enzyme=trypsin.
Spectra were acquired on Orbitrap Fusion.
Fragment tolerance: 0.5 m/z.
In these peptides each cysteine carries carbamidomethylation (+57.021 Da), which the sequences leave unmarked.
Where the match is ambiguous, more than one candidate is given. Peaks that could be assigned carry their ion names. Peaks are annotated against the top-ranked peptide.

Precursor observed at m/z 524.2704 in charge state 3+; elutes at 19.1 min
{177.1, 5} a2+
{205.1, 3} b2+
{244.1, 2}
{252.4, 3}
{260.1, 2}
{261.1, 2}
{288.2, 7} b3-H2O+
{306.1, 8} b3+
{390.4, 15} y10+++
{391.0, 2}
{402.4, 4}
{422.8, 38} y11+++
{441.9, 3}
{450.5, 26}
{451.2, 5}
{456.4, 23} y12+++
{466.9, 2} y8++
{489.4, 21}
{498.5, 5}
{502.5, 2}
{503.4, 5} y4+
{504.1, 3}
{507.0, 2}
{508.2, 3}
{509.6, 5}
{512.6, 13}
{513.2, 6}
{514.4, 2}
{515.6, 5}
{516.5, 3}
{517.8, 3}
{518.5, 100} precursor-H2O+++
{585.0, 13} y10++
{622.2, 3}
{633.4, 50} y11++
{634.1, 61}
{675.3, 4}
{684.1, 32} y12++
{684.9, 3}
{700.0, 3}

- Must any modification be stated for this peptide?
  No, none.

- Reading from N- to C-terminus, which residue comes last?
  It is arginine (R).

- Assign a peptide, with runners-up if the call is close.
  1) GFTPHVEQGDTVKR (confidence 99%)

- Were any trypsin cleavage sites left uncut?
  The sequence shows 1: after K13.

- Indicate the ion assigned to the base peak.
  The peak at m/z 518.5 comes from precursor-H2O+++, that is, the whole peptide after loss of water.